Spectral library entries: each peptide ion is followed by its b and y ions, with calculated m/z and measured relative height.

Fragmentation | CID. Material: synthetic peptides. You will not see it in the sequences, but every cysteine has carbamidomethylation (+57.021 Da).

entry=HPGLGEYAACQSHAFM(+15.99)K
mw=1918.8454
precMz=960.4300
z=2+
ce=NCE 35
mass,Abund,label
294.1482,1,y2
413.1981,1,b8(2+)
441.2166,3,y3
462.2459,1,b5
512.2537,3,y4
528.7320,1,b10(2+)
548.2391,1,y9(2+)
583.7577,1,y10(2+)
591.2885,1,b6
592.7613,1,b11(2+)
636.2773,1,b12(2+)
649.3126,3,y5
665.2894,2,y11(2+)
729.8107,1,y12(2+)
736.3447,4,y6
740.3253,3,b14(2+)
754.3519,5,b7
758.3214,3,y13(2+)
813.8596,4,b15(2+)
825.3890,4,b8
843.3741,68,y15(2+)
864.4033,4,y7
887.3773,11,b16(2+)
891.9005,100,y16(2+)
896.4261,11,b9
1024.4338,4,y8
1056.4568,1,b10
1095.4711,5,y9
1166.5082,5,y10
1184.5153,2,b11
1271.5474,2,b12
1329.5714,5,y11
1408.6062,3,b13
1458.6140,1,y12
1479.6434,3,b14
1515.6355,3,y13
1626.7118,1,b15
1628.7196,6,y14
1685.7411,29,y15
1782.7938,1,y16

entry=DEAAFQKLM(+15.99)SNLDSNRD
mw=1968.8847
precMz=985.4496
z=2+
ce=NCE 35
mass,Abund,label
290.1459,1,y2
316.1139,7,b3
387.1510,9,b4
404.1888,4,y3
452.2322,1,b8(2+)
491.2209,57,y4
534.2195,6,b5
534.2247,6,y9(2+)
569.2659,1,b10(2+)
590.7668,1,y10(2+)
606.2478,20,y5
626.2874,1,b11(2+)
654.8143,4,y11(2+)
662.2780,9,b6
718.8436,3,y12(2+)
719.3318,14,y6
790.3730,5,b7
792.3777,18,y13(2+)
827.8963,18,y14(2+)
833.3748,16,y7
840.8803,1,b15(2+)
863.4149,44,y15(2+)
903.4570,33,b8
918.9309,48,b16(2+)
920.4068,50,y8
927.9362,100,y16(2+)
1050.4924,13,b9
1067.4423,35,y9
1137.5245,4,b10
1180.5262,47,y10
1251.5674,3,b11
1308.6212,30,y11
1364.6515,7,b12
1436.6798,11,y12
1479.6785,32,b13
1566.7104,2,b14
1583.7483,6,y13
1654.7854,1,y14
1680.7534,1,b15
1725.8225,1,y15

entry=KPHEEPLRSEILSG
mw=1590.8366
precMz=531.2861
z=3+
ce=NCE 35
mass,Abund,label
163.0713,7,y2
182.1106,1,b3(2+)
226.1550,3,b2
246.6319,1,b4(2+)
276.1554,2,y3
311.1532,1,b5(2+)
363.2139,1,b3
381.2112,1,y7(2+)
389.2395,1,y4
416.2216,1,b7(2+)
437.7533,1,y8(2+)
486.2797,1,y9(2+)
492.2565,1,b4
494.2722,9,b8(2+)
518.2820,1,y5
537.7881,1,b9(2+)
550.8010,1,y10(2+)
602.3094,3,b10(2+)
605.3141,1,y6
615.3223,1,y11(2+)
621.2991,1,b5
658.8515,36,b11(2+)
683.8517,6,y12(2+)
715.3936,100,b12(2+)
732.3781,1,y13(2+)
758.9095,14,b13(2+)
761.4152,1,y7
831.4359,1,b7
874.4993,1,y8
971.5520,1,y9
1074.5691,1,b9

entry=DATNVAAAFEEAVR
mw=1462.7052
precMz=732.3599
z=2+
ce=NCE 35
mass,Abund,label
274.1874,6,y2
288.1190,1,b3
345.2245,5,y3
402.1619,4,b4
411.2112,1,y7(2+)
474.2671,13,y4
482.2484,1,y9(2+)
501.2303,37,b5
531.7825,1,y10(2+)
572.2675,15,b6
588.8040,1,y11(2+)
603.3097,22,y5
639.3279,8,y12(2+)
643.3046,19,b7
674.8464,1,y13(2+)
714.3417,29,b8
750.3781,48,y6
821.4152,48,y7
861.4101,13,b9
892.4523,49,y8
963.4894,100,y9
990.4527,8,b10
1062.5579,9,y10
1119.4952,6,b11
1176.6007,5,y11
1190.5323,10,b12
1277.6484,1,y12
1289.6008,13,b13
1348.6855,1,y13